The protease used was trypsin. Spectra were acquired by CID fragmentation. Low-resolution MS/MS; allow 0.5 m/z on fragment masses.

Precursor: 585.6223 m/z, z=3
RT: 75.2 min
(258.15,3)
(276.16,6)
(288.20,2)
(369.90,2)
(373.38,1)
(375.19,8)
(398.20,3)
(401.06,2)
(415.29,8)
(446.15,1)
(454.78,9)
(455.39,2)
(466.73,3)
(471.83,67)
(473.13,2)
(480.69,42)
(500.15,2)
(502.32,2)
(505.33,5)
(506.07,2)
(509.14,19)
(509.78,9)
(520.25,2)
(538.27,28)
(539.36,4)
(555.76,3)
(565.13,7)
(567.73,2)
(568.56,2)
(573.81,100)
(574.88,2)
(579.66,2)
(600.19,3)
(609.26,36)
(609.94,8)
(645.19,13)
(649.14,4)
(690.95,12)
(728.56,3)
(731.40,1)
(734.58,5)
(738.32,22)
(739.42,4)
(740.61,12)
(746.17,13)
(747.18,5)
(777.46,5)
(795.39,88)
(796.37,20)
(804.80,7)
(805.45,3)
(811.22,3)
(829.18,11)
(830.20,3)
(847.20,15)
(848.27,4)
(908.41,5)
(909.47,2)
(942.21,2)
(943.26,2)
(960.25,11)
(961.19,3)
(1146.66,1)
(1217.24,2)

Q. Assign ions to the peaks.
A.
mz,ion
258.15,y2-H2O
276.16,y2
375.19,y3
398.20,y7++
454.78,y8++
471.83,b8-H2O++
480.69,b8++
505.33,y9++
509.14,b9++
520.25,y4-H2O
538.27,y4
539.36,y4 isotope
555.76,y10++
573.81,b10++
609.26,y5
645.19,b5
690.95,b12++
734.58,y13++
738.32,y6
739.42,y6 isotope
740.61,b13++
746.17,b6
747.18,b6 isotope
795.39,y7
796.37,y7 isotope
804.80,b14++
829.18,b7-H2O
830.20,b7-H2O isotope
847.20,b7
848.27,b7 isotope
908.41,y8
909.47,y8 isotope
960.25,b8
961.19,b8 isotope

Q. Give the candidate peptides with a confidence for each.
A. TWEDLTTIGEAYVEK - 99%